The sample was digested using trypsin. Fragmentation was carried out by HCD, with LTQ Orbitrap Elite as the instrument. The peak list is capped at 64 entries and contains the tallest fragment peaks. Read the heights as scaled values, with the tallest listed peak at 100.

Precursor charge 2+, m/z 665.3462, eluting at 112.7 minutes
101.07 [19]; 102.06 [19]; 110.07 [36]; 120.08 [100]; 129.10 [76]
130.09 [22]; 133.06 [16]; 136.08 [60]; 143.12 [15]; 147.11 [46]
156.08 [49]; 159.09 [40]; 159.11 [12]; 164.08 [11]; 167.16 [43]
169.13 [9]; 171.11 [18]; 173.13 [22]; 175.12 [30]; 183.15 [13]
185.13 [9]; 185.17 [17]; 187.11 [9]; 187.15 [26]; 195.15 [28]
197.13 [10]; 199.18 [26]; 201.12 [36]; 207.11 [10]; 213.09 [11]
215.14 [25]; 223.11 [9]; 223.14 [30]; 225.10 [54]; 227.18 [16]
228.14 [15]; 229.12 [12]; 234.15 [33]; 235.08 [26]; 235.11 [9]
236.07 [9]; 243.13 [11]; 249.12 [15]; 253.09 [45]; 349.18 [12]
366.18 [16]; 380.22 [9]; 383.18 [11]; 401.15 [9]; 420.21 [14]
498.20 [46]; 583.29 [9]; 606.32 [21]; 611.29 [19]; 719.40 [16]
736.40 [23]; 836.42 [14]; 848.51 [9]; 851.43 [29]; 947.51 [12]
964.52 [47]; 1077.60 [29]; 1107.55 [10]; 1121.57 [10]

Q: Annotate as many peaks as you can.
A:
120.08	imm F
225.10	a2
964.52	y8
253.09	b2
110.07	imm H
175.12	y1
1077.60	y9
851.43	y7
235.08	b2-H2O
736.40	y6
102.06	imm E
366.18	b3
236.07	b2-NH3

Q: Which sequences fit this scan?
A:
* N[Deamidated]HLLDATEIFR	98%

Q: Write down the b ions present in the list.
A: b2 and b3.

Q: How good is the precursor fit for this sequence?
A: m/z (calc) = 665.3435; error = +4.0 ppm.

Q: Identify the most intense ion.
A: The identity of the m/z 120.08 peak is imm F: the immonium ion of phenylalanine.